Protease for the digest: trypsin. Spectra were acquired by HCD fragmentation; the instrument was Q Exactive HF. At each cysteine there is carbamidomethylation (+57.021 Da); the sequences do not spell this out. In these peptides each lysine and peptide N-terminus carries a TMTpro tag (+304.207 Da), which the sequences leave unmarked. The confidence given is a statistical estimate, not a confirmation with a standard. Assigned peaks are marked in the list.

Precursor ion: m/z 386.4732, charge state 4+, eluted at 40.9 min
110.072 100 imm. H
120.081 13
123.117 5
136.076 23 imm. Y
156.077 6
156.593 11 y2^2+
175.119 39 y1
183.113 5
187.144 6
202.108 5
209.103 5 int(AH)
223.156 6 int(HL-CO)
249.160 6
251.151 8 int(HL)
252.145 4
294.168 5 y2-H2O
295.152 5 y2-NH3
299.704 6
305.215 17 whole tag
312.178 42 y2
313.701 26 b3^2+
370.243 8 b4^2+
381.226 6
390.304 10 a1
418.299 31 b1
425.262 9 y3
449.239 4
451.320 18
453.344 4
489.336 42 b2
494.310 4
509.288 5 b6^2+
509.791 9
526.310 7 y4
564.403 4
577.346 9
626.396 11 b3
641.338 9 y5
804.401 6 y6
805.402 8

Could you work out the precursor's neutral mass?
In daltons, 1541.864, from (m/z − 1.00728) × 4.

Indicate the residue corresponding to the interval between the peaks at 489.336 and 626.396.
The difference is 137.060, which corresponds to histidine (H), residue mass 137.059.

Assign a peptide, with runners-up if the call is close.
* LAHLYDTLHR - 0.99

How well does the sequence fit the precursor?
By calculation the m/z is 386.4733, which means an error of -0.1 ppm.

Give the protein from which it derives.
Dedicator of cytokinesis protein 9 (DOCK9, Q9BZ29), residues 1754 to 1763.

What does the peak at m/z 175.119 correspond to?
m/z 175.119 is assigned as y1, that is, the last residue (R), charge 1+.